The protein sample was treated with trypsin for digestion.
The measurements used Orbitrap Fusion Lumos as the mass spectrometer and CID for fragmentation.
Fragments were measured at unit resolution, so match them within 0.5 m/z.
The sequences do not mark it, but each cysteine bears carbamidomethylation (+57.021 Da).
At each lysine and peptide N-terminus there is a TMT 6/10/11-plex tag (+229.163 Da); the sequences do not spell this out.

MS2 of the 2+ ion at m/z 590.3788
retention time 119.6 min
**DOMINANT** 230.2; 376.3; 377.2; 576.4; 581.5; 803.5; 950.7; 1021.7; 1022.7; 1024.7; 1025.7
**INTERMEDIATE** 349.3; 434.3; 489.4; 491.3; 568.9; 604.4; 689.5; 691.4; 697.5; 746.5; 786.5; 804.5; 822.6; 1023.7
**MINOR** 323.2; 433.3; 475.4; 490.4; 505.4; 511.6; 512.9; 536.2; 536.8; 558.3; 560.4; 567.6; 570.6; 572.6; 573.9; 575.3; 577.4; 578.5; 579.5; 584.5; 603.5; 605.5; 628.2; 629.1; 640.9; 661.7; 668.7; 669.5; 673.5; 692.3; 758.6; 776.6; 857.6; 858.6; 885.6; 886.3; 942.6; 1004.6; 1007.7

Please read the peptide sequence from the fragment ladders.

The precursor m/z of 590.3788 at charge 2+ translates to a neutral mass of 1178.743 Da.

From a start of water plus a proton (19.018), the y ions read from the C-terminal end:
y1 376.3: +357.3 = K(+229.16)
y2 489.4: +113.1 = L/I
y3 576.4: +87.0 = S
y4 689.5: +113.1 = L/I
y5 746.5: +57.0 = G
y6 803.5: +57.0 = G
Last y ion to MH+: 376.3 = F with the terminal +229.16

b series | from N-terminus | start H+ (1.007):
b2 434.3: +433.3 = a gap consistent with F + G, or G + M(+15.99), after taking off the terminal +229.16
b3 491.3: +57.0 = G
b4 604.4: +113.1 = L/I
b5 691.4: +87.0 = S
Between the last b ion and the whole peptide (MH+ - H2O): 470.3 = a gap consistent with K(+229.16) + L/I

The matching peptide is FGGLSIK; 1178.743 Da is its calculated mass. Telling L from I takes more than these masses.

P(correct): 99%
Assigned peaks: y6+ 803.5, y1+ 376.3, y3+ 576.4, p-H2O++ 581.5, b5+ 691.4, b4+ 604.4, y2+ 489.4, b3+ 491.3, a1+ 349.3, b2+ 434.3, y5+ 746.5, y4+ 689.5, b6-H2O+ or y6-NH3+ 786.5, a6+ 776.6, b5-H2O+ 673.5, y3+ 13C 577.4, b5+ 13C 692.3, y2+ 13C 490.4, b4+ 13C 605.5